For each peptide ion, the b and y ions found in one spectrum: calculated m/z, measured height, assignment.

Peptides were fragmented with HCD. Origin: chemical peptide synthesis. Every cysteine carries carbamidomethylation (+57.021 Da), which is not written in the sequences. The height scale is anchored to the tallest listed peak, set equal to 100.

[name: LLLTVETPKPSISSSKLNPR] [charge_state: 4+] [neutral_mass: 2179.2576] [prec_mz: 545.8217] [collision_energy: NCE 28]
mz	norm. int.	assignment
175.119	3	y1
227.175	65	b2
272.172	4	y2
314.200	3	y5 2+
340.259	3	b3
357.716	3	y6 2+
386.215	5	y3
401.233	4	y7 2+
438.589	1	y12 3+
441.307	1	b4
444.749	8	y8 2+
470.940	3	y13 3+
499.299	14	y4
501.291	2	y9 2+
504.623	7	y14 3+
544.807	1	y10 2+
547.637	8	y15 3+
580.660	33	y16 3+
593.333	28	y11 2+
614.342	63	y17 3+
627.394	5	y5
652.037	100	y18 3+
657.380	7	y12 2+
689.732	14	y19 3+
690.411	11	b13 2+
705.907	36	y13 2+
714.426	5	y6
756.431	23	y14 2+
801.458	5	y7
820.952	23	y15 2+
870.486	20	y16 2+
888.490	7	y8
921.010	12	y17 2+

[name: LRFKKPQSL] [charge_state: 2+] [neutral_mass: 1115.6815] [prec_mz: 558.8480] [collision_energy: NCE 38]
mz	norm. int.	assignment
132.102	8	y1
219.134	7	y2
270.192	15	b2
337.229	12	b5 2+
385.755	9	b6 2+
444.245	28	y4
449.785	8	b7 2+
493.301	19	b8 2+
502.306	38	y8 2+
545.356	37	b4
572.340	8	y5
673.451	100	b5

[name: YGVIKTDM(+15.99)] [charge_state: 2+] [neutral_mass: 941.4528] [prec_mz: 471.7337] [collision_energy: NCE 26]
mz	norm. int.	assignment
166.053	13	y1
221.092	58	b2
281.080	4	y2
320.160	29	b3
361.691	11	y6 2+
382.128	7	y3
433.245	3	b4
510.223	41	y4
623.307	98	y5
662.387	2	b6
722.375	48	y6
777.414	9	b7
779.397	100	y7

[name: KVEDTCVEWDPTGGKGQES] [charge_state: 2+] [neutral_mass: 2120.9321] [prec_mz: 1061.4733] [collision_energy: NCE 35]
mz	norm. int.	assignment
228.171	10	b2
235.092	4	y2
357.213	17	b3
363.151	6	y3
472.240	23	b4
488.223	3	y10 2+
548.267	23	y5
573.288	11	b5
605.289	12	y6
662.310	28	y7
733.319	12	b6
763.358	10	y8
832.387	18	b7
860.411	100	y9
880.401	4	b16 2+
944.431	5	b17 2+
961.430	20	b8
975.438	15	y10
1147.509	8	b9
1161.517	6	y11
1262.536	27	b10
1290.560	4	y12

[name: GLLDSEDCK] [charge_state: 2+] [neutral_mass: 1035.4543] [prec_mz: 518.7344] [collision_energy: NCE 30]
mz	norm. int.	assignment
147.113	14	y1
171.113	45	b2
284.197	9	b3
307.143	33	y2
399.224	3	b4
422.170	11	y3
433.682	12	y7 2+
551.213	7	y4
638.245	53	y5
753.272	100	y6
866.356	66	y7

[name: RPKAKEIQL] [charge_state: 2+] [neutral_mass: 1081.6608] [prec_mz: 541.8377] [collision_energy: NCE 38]
mz	norm. int.	assignment
132.102	12	y1
254.161	22	b2
260.160	10	y2
355.719	22	b6 2+
382.256	9	b3
412.261	36	b7 2+
453.293	24	b4
476.290	16	b8 2+
581.388	33	b5
710.431	100	b6
823.515	33	b7

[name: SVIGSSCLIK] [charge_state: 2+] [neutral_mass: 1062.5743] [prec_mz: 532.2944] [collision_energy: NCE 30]
mz	norm. int.	assignment
147.113	5	y1
187.108	47	b2
260.197	3	y2
300.192	6	b3
373.281	3	y3
439.244	21	y8 2+
533.312	3	y4
620.344	6	y5
707.376	22	y6
764.397	100	y7
877.481	89	y8

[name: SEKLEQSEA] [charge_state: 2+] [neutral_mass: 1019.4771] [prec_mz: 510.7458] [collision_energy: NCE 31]
mz	norm. int.	assignment
217.082	100	b2
219.098	10	y2
345.177	16	b3
458.261	24	b4
587.304	37	b5
715.362	57	b6
802.394	24	b7
804.410	27	y7

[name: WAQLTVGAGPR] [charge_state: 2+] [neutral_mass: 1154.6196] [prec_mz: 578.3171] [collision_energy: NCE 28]
mz	norm. int.	assignment
175.119	23	y1
258.124	36	b2
272.172	8	y2
329.188	17	y7 2+
329.193	17	y3
386.182	46	b3
449.759	17	y9 2+
457.252	61	y5
499.266	15	b4
556.320	44	y6
600.314	9	b5
657.368	100	y7
699.382	8	b6
770.452	72	y8
898.510	68	y9
969.548	33	y10